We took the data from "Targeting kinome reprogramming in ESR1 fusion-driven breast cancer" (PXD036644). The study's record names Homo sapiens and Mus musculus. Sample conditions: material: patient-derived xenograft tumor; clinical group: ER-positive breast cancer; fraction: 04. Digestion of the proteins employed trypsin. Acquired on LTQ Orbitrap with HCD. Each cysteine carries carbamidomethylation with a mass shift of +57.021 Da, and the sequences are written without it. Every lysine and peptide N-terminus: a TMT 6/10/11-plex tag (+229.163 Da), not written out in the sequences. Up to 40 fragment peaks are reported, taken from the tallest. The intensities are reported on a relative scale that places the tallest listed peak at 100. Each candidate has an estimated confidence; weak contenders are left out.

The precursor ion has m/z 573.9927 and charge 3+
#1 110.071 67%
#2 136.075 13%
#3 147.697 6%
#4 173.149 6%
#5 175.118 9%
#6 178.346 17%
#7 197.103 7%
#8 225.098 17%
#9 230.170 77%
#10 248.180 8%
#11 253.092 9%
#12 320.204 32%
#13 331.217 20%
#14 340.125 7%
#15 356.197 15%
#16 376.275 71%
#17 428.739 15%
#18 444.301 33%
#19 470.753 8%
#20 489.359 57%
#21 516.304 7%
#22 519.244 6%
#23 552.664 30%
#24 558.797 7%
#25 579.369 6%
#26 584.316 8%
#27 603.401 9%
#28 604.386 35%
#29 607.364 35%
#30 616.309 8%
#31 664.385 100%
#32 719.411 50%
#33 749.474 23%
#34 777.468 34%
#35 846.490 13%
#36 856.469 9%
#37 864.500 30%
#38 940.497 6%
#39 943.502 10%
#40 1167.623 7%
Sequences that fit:
- TLYGISHDDLK: secure
Elemental formula: C72[13C]8H128N16[15N]2O23
Precursor error: -2.7 ppm
Matched intensity: 81%
Neutral mass: 1718.956 Da
Termini: one end was not made by the enzyme
Order taken from the database: none
Peak identities: {"y1": 376.275, "y2": 489.359, "y3": 604.386, "y4": 719.411, "y5": 856.469, "y5++": 428.739, "y6": 943.502, "b1": 331.217, "b2": 444.301, "b3": 607.364, "b4": 664.385, "b5": 777.468, "b6": 864.500, "b8++": 558.797, "b9++": 616.309, "b6-H2O": 846.490, "a3": 579.369, "a5": 749.474, "internal SH-CO": 197.103, "internal SH": 225.098, "internal HD": 253.092, "internal SHD": 340.125, "imm. H": 110.071, "imm. Y": 136.075, "cleaved tag": 230.170}